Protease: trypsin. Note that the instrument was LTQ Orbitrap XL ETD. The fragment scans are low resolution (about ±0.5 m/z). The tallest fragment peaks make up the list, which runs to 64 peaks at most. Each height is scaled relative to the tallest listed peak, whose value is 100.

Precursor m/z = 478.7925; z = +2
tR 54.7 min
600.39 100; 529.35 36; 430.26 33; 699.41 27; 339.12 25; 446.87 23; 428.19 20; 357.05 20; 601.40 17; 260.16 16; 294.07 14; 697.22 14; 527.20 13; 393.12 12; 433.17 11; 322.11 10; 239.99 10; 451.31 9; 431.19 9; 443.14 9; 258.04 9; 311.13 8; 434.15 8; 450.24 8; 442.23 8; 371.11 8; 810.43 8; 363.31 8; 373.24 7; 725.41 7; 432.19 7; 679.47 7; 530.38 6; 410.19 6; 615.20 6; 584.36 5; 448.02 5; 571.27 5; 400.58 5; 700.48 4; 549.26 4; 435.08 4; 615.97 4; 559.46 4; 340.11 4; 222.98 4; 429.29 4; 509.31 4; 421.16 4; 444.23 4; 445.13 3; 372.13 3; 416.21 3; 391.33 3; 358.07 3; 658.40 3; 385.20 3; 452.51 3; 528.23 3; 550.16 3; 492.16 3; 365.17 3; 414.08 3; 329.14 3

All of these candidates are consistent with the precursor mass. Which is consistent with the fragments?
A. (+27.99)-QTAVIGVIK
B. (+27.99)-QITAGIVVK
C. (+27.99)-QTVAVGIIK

Answer: C ((+27.99)-QTVAVGIIK).

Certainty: fairly confident
Labelled peaks: b2-H2O (239.99); b2 (258.04); y2 (260.16); a3 (329.14); b3-H2O (339.12); b3 (357.05); b3 isotope (358.07); y3 (373.24); b4-H2O (410.19); b4 (428.19); b4 isotope (429.29); y4 (430.26); y4 isotope (431.19); b5-H2O (509.31); b5 (527.20); b5 isotope (528.23); y5 (529.35); y5 isotope (530.38); b6 (584.36); y6 (600.39); y6 isotope (601.40); b7 (697.22); y7 (699.41); y7 isotope (700.48); b8 (810.43)